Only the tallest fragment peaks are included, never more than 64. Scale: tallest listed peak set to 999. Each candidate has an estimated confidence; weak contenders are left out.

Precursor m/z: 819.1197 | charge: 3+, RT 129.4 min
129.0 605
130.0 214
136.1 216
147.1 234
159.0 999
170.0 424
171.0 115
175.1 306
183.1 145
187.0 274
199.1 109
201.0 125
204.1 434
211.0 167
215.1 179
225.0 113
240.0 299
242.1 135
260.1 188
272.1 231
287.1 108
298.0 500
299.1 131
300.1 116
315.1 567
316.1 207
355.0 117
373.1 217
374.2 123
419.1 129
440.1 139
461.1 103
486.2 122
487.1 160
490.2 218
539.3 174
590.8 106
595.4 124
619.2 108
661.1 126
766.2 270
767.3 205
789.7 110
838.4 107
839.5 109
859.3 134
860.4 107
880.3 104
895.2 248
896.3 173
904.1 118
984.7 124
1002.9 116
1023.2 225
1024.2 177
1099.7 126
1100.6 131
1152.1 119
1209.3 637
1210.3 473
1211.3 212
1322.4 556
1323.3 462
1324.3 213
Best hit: EKDN[Deamidated]GIRPPSLETASPLYLLLK 40%
Measured neutral mass: 2454.337 Da
Assigned peaks:
y1-H2O: 129.0
b2-H2O: 240.0
b3++ or y3++: 187.0
y1: 147.1
b3 or y3: 373.1
Y immonium: 136.1
y2: 260.1
y2-H2O: 242.1
y7: 859.3
y10-H2O: 1100.6
y20++: 1099.7
y18++: 984.7
y4: 486.2
b17++: 904.1
b16-H2O++: 838.4

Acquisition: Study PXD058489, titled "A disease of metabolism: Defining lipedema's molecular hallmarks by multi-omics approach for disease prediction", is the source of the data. Taxonomy: Homo sapiens. Sample conditions: run type: fraction series; material: subcutaneous adipose tissue; fraction: gel slice 1. The digest was prepared with trypsin. What were the spectra measured on? Orbitrap Fusion Lumos. Fragment m/z values are accurate only to about 0.5.